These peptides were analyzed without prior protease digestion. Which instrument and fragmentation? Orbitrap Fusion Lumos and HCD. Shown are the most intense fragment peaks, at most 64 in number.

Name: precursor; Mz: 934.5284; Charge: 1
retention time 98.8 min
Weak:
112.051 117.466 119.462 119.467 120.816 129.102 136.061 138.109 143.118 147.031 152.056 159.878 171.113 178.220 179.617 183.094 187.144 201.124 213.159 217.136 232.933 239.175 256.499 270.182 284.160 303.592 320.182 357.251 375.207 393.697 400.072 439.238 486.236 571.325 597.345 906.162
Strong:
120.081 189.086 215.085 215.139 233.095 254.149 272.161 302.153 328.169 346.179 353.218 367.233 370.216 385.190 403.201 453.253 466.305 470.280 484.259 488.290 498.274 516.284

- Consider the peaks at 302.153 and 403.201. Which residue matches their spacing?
  Measured gap 101.048 versus residue mass 101.048: a match to threonine (T).

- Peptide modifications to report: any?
  No, nothing to report.

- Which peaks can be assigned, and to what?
  y(3) +TSL 320.182
b(2) +GL 171.113
b(3) +M 302.153
b(4) +T 403.201
b(5) +I 516.284
y(2)-18 201.124
b(4)-18 385.190
b(5)-18 498.274
b(6)-18 597.345
a(2) 143.118
a(4) 375.207
a(5) 488.290
int(LMT-18) 328.169
int(LMT) 346.179

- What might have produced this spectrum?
  GLMTIVTSL (firm)

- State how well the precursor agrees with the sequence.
  Computed m/z 934.5278, giving +0.7 ppm error.

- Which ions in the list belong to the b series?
  b2, b3, b4 and b5.

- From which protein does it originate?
  C-C motif chemokine 24 (CCL24, O00175), residues 3 to 11.

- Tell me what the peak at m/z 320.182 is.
  m/z 320.182 is labelled y(3), which refers to the last 3 residues (TSL), charge 1+.